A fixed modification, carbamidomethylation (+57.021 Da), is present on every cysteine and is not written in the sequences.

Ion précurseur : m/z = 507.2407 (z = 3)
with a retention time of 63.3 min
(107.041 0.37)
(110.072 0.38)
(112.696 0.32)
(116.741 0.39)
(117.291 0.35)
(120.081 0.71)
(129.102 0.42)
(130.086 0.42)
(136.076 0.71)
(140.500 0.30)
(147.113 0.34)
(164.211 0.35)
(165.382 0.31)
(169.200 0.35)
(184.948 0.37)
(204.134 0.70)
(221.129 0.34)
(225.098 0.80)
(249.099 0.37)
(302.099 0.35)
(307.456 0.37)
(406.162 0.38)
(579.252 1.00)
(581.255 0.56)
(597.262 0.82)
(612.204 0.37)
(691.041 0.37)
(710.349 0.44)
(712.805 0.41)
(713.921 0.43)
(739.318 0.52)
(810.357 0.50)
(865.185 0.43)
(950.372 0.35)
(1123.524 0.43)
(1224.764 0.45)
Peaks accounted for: 147.113: y1+, 204.134: y2+, 581.255: y5+, 739.318: y7+, 810.357: y8+, 225.098: b2+, 597.262: b6+, 710.349: b7+, 129.102: y1-H2O+, 130.086: y1-NH3+, 579.252: b6-H2O+, 302.099: internal ADD, 110.072: immonium H, 120.081: immonium F
Matches:
- SHDGSLLASADDFGK - 99%
Elemental formula: C64H98N18O25; Monoisotopic mass: 1518.6951 Da; Precursor mass error: +3.4 ppm; Intensity explained: 48%; Cleavages seen: 7 of 14; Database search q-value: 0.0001; Protein: EMAP like 2 (EML2, A0A671WED7); Position in protein: 732-746; Order not fixed by the main ion series: S1-H2, D3-L6, S9-A10, D11-F13

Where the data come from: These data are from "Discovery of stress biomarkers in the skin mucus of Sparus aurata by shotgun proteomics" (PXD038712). Organism: Sparus aurata. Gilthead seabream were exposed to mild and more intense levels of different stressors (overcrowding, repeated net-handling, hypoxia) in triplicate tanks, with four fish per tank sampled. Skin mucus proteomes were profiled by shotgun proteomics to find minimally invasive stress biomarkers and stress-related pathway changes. Sample conditions: material: skin mucus; treatment: hypoxia. The proteins underwent trypsin digestion. The instrument used was Q Exactive.